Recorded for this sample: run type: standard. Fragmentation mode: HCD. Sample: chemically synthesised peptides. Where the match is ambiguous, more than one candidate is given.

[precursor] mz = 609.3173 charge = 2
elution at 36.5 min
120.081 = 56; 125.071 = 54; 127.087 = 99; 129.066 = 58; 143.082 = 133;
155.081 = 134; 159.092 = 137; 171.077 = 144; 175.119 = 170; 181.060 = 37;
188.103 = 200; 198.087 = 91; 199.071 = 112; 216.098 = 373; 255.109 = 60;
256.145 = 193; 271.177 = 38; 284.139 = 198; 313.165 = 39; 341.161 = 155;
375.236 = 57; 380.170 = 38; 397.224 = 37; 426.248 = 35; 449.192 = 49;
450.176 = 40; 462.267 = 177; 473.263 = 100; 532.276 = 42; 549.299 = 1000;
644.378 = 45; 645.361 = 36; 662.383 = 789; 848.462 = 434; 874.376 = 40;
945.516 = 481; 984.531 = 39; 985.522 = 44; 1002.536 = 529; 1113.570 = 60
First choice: NTGPWLSSSLR (prob. 0.99)
PTMs: none | Monoisotopic mass: 1216.6200 Da | Matched intensity: 87%
Peak labels:
120.081 = 56 <n/a>; 125.071 = 54 <n/a>; 127.087 = 99 <int GP-CO>; 129.066 = 58 <n/a>; 143.082 = 133 <n/a>;
155.081 = 134 <int GP>; 159.092 = 137 <Imm-W>; 171.077 = 144 <n/a>; 175.119 = 170 <y1+>; 181.060 = 37 <n/a>;
188.103 = 200 <a2+>; 198.087 = 91 <b2-H2O+>; 199.071 = 112 <b2-NH3+>; 216.098 = 373 <b2+>; 255.109 = 60 <b3-H2O+>;
256.145 = 193 <int PW-CO>; 271.177 = 38 <y2-NH3+>; 284.139 = 198 <int PW>; 313.165 = 39 <n/a>; 341.161 = 155 <int GPW>;
375.236 = 57 <y3+>; 380.170 = 38 <n/a>; 397.224 = 37 <int PWL>; 426.248 = 35 <n/a>; 449.192 = 49 <n/a>;
450.176 = 40 <n/a>; 462.267 = 177 <y4+>; 473.263 = 100 <y8++>; 532.276 = 42 <y5-NH3+>; 549.299 = 1000 <y5+>;
644.378 = 45 <y6-H2O+>; 645.361 = 36 <y6-NH3+>; 662.383 = 789 <y6+>; 848.462 = 434 <y7+>; 874.376 = 40 <n/a>;
945.516 = 481 <y8+>; 984.531 = 39 <y9-H2O+>; 985.522 = 44 <n/a>; 1002.536 = 529 <y9+>; 1113.570 = 60 <n/a>